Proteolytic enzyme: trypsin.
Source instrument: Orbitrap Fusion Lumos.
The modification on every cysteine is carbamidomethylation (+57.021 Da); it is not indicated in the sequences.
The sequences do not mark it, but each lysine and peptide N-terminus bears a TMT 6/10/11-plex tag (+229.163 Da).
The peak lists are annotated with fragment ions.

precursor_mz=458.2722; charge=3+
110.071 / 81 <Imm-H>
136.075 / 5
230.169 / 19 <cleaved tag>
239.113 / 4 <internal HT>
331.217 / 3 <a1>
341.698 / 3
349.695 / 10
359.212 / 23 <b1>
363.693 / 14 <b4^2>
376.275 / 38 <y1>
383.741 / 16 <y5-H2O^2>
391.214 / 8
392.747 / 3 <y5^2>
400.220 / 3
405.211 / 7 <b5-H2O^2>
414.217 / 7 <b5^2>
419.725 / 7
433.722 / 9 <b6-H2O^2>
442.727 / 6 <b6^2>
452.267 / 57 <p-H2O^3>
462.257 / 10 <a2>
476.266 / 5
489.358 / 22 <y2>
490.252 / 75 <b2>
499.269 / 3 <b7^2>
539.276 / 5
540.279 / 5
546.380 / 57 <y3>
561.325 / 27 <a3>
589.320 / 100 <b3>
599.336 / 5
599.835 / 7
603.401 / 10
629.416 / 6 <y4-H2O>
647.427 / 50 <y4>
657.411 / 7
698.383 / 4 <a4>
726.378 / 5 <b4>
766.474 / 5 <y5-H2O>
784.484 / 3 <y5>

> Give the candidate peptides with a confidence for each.
EMVHTGLK
Confidence: 0.99

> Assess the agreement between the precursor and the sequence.
The computed m/z is 458.2723; the error is therefore -0.2 ppm.